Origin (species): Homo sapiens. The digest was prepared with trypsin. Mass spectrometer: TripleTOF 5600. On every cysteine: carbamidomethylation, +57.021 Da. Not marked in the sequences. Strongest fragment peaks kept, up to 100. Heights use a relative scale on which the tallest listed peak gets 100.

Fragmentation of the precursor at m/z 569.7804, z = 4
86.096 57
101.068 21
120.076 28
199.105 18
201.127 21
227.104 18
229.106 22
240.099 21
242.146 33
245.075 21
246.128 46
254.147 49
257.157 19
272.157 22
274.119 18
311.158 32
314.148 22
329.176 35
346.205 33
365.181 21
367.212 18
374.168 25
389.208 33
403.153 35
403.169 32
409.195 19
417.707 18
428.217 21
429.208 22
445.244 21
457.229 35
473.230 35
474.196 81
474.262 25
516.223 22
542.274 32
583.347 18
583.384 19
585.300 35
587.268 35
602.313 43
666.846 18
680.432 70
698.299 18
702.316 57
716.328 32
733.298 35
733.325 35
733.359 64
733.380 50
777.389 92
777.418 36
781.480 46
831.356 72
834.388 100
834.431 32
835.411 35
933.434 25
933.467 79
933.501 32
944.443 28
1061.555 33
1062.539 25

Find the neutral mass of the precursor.
Using (m/z − 1.00728) × 4, the mass is 2275.092 Da.

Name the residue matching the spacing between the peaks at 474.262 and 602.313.
It works out to 128.051, which fits glutamine (Q) (residue mass 128.059).

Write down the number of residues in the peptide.
Its length is 20 residues.

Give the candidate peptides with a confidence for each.
CIEALDELASLQVTMQQAQK
Reliability: very strong
Also possible: none close

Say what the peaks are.
b4 474.196 | y8 933.467 | b7 831.356 | y6 733.359 | b6 702.316 | imm L/I 86.096 | int. LAS-H2O 254.147 | a2 246.128 | y5 602.313 | y5-NH3 585.300 | y4-NH3 457.229 | y3-NH3 329.176 | b5 587.268 | y3 346.205 | b3 403.169 | y6-NH3 716.328 | b8 944.443 | y4 474.262 | int. LAS 272.157 | imm Q 101.068 | y7-NH3 2+ 409.195 | y2-H2O 257.157 | b2 274.119 | y7 2+ 417.707 | y12 2+ 666.846

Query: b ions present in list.
b2, b3, b4, b5, b6, b7 and b8.

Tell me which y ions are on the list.
y3, y4, y5, y6, y7, y8 and y12.

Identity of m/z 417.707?
The identity of the m/z 417.707 peak is y7 2+: the last 7 residues (TMQQAQK), charge 2+.

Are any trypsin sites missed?
The peptide contains none.